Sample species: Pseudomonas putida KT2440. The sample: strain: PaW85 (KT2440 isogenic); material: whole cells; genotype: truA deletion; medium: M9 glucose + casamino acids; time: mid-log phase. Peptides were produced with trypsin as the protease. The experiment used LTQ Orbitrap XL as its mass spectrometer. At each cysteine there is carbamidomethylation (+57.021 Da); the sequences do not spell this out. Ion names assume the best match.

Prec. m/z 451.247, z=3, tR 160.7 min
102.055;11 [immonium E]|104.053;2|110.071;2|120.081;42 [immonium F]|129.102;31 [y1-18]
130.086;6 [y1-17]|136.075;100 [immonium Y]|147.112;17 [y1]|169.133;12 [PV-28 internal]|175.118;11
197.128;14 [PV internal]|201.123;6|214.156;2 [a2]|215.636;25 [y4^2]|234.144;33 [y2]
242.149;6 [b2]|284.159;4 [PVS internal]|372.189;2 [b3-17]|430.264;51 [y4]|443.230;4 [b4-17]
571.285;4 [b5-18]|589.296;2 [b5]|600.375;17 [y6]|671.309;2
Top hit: QLFAEYGLPVSK
Probability: 99%
Molecular formula: C64H98N14O18
Calculated mass: 1350.7184 Da
Backbone bonds with an ion: 6 of 11
From protein: Succinate--CoA ligase [ADP-forming] subunit beta (sucC, Q88FB2)
Observed mass: 1350.719 Da